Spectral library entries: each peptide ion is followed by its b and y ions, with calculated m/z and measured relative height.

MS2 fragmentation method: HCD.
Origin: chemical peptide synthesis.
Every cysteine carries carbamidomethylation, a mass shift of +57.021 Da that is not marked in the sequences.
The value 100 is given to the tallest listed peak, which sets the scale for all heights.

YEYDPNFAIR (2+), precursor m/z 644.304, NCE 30
175.119 = 4 "y1"; 288.203 = 2 "y2"; 293.113 = 45 "b2"; 359.206 = 12 "y6^2+"; 359.240 = 2 "y3"
416.719 = 2 "y7^2+"; 456.177 = 2 "b3"; 506.309 = 3 "y4"; 571.203 = 4 "b4"; 620.352 = 3 "y5"
717.404 = 100 "y6"; 832.431 = 23 "y7"; 995.495 = 54 "y8"; 1124.537 = 10 "y9"

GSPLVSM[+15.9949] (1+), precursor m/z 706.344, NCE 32
166.053 = 83 "y1"; 242.114 = 32 "b3"; 253.085 = 76 "y2"; 352.154 = 38 "y3"; 355.198 = 100 "b4"
454.266 = 50 "b5"; 465.238 = 6 "y4"; 541.298 = 15 "b6"; 562.291 = 65 "y5"

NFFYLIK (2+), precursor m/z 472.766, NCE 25
147.113 = 18 "y1"; 260.197 = 16 "y2"; 262.119 = 17 "b2"; 342.210 = 2 "y5^2+"; 373.281 = 13 "y3"
409.187 = 6 "b3"; 415.744 = 9 "y6^2+"; 536.344 = 39 "y4"; 572.250 = 2 "b4"; 683.413 = 100 "y5"
685.334 = 2 "b5"; 830.481 = 14 "y6"

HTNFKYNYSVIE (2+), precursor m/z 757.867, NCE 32
148.060 = 35 "y1"; 239.114 = 66 "b2"; 261.145 = 100 "y2"; 353.157 = 12 "b3"; 453.217 = 18 "b7^2+"
500.225 = 46 "b4"; 534.749 = 19 "b8^2+"; 578.265 = 40 "b9^2+"; 627.799 = 41 "b10^2+"; 628.320 = 50 "b5"
684.341 = 7 "b11^2+"; 791.383 = 20 "b6"; 887.415 = 8 "y7"; 905.426 = 29 "b7"; 1015.509 = 5 "y8"
1068.490 = 24 "b8"; 1155.522 = 25 "b9"; 1254.590 = 41 "b10"; 1377.668 = 7 "y11"

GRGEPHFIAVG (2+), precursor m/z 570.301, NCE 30
175.108 = 3 "y2"; 246.145 = 2 "y3"; 317.656 = 40 "b6^2+"; 359.229 = 1 "y4"; 391.191 = 82 "b7^2+"
400.194 = 9 "b4"; 447.733 = 56 "b8^2+"; 483.251 = 100 "b9^2+"; 532.785 = 12 "b10^2+"; 634.306 = 14 "b6"
781.374 = 6 "b7"; 894.458 = 2 "b8"; 965.495 = 3 "b9"

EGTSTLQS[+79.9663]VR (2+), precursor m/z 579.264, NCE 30
175.119 = 60 "y1"; 187.071 = 29 "b2"; 274.187 = 54 "y2"; 288.119 = 22 "b3"; 341.668 = 11 "y5^2+"
392.192 = 9 "y6^2+"; 441.186 = 57 "y3"; 569.244 = 45 "y4"; 682.328 = 100 "y5"; 783.376 = 81 "y6"
870.408 = 69 "y7"; 971.456 = 16 "y8"

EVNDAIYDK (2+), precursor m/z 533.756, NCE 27
147.113 = 15 "y1"; 229.118 = 19 "b2"; 262.140 = 35 "y2"; 343.161 = 2 "b3"; 419.701 = 12 "y7^2+"
425.203 = 100 "y3"; 458.188 = 1 "b4"; 469.235 = 3 "y8^2+"; 529.225 = 2 "b5"; 538.287 = 42 "y4"
609.324 = 37 "y5"; 724.351 = 29 "y6"; 838.394 = 66 "y7"; 937.463 = 2 "y8"

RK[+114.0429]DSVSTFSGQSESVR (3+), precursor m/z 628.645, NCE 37
175.119 = 17 "y1"; 274.187 = 4 "y2"; 301.156 = 2 "b4^2+"; 350.690 = 3 "b5^2+"; 361.219 = 18 "y3"
394.206 = 1 "b6^2+"; 399.246 = 1 "b2"; 444.730 = 2 "b7^2+"; 490.262 = 11 "y4"; 514.273 = 12 "b3"
577.294 = 48 "y5"; 601.305 = 13 "b4"; 700.374 = 23 "b5"; 705.353 = 16 "y6"; 762.374 = 68 "y7"
787.406 = 16 "b6"; 849.406 = 100 "y8"; 888.453 = 20 "b7"; 996.474 = 29 "y9"; 1035.522 = 5 "b8"
1097.522 = 7 "y10"; 1122.554 = 2 "b9"; 1179.575 = 2 "b10"; 1184.554 = 6 "y11"

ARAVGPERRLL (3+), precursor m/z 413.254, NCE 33
132.102 = 14 "y1"; 228.146 = 20 "b2"; 276.666 = 3 "b6^2+"; 279.198 = 39 "y4^2+"; 299.183 = 26 "b3"
398.251 = 23 "b4"; 401.287 = 9 "y3"; 419.238 = 7 "b8^2+"; 420.756 = 20 "y7^2+"; 455.272 = 100 "b5"
470.290 = 24 "y8^2+"; 497.289 = 11 "b9^2+"; 505.809 = 75 "y9^2+"; 553.831 = 3 "b10^2+"; 557.388 = 3 "y4"
681.368 = 14 "b7"

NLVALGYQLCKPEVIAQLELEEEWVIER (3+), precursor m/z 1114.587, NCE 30
175.119 = 55 "y1"; 228.134 = 74 "b2"; 304.162 = 42 "y2"; 327.203 = 95 "b3"; 398.240 = 89 "b4"
417.246 = 78 "y3"; 511.324 = 48 "b5"; 516.314 = 35 "y4"; 568.345 = 12 "b6"; 702.393 = 70 "y5"
731.409 = 11 "b7"; 743.890 = 10 "b13^2+"; 831.436 = 56 "y6"; 859.467 = 12 "b8"; 960.479 = 63 "y7"
972.551 = 11 "b9"; 1089.521 = 89 "y8"; 1105.589 = 29 "y18^2+"; 1132.582 = 28 "b10"; 1202.605 = 100 "y9"
1260.677 = 15 "b11"; 1331.648 = 97 "y10"; 1387.707 = 28 "y22^2+"; 1416.218 = 33 "y23^2+"; 1444.732 = 47 "y11"
1508.278 = 11 "y25^2+"; 1557.813 = 24 "y26^2+"; 1572.790 = 16 "y12"; 1643.828 = 24 "y13"

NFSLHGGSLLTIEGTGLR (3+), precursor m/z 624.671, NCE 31
175.119 = 8 "y1"; 262.119 = 8 "b2"; 288.203 = 2 "y2"; 345.224 = 8 "y3"; 349.151 = 1 "b3"
373.214 = 3 "y7^2+"; 446.272 = 8 "y4"; 457.230 = 2 "b9^2+"; 503.294 = 76 "y5"; 513.772 = 2 "b10^2+"
564.296 = 7 "b11^2+"; 599.294 = 7 "b5"; 632.336 = 100 "y6"; 656.315 = 3 "b6"; 705.889 = 2 "y14^2+"
713.337 = 4 "b7"; 745.420 = 34 "y7"; 800.369 = 13 "b8"; 805.947 = 2 "y16^2+"; 846.468 = 37 "y8"
913.453 = 26 "b9"; 959.552 = 5 "y9"; 1026.537 = 20 "b10"; 1127.584 = 11 "b11"

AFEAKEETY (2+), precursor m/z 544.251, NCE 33
182.081 = 100 "y1"; 219.113 = 87 "b2"; 283.129 = 34 "y2"; 348.155 = 22 "b3"; 419.193 = 10 "b4"
508.732 = 1 "y8^2+"; 547.287 = 3 "b5"; 669.309 = 38 "y5"; 676.330 = 12 "b6"; 740.346 = 67 "y6"
805.373 = 19 "b7"; 869.389 = 92 "y7"; 906.420 = 13 "b8"; 1016.457 = 5 "y8"